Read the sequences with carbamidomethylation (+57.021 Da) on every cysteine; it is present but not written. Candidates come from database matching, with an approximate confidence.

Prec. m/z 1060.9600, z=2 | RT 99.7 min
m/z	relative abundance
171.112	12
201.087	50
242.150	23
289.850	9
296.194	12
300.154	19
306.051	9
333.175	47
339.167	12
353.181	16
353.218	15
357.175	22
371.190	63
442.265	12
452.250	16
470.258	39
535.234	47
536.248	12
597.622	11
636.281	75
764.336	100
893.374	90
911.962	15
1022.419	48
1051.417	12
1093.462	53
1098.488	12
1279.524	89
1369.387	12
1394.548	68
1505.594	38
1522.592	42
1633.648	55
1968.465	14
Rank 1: GLAEVQQDGEAEEGATSDGEK selected as M+1 (90%)
Modified residues: none
Precursor neutral mass: 2119.905 Da (M+1 peak)
Residues whose order the peaks leave open: G1-L2, G9-E10, G14-A15, S17-D18, G19-K21
Fragment ions: b2 (171.112), int. AE (201.087), b3 (242.150), int. AEV (300.154), y3 (333.175), int. EVQ-H2O (339.167), b4-H2O (353.181), int. EVQ (357.175), b4 (371.190), a5 (442.265), b5-H2O (452.250), b5 (470.258), y5 (535.234), y6 (636.281), y8 (764.336), y9 (893.374), y10 (1022.419), y11 (1093.462), b11 (1098.488), y13 (1279.524), y14 (1394.548), y15-NH3 (1505.594), y15 (1522.592), y16-NH3 (1633.648)

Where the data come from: Species of origin: Homo sapiens. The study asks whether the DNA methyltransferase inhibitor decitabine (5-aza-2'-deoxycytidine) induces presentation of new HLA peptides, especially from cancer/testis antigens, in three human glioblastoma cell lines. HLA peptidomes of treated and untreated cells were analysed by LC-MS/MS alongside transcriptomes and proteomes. Sample conditions: material: glioblastoma cell line cells. For these spectra the fragmentation method was HCD.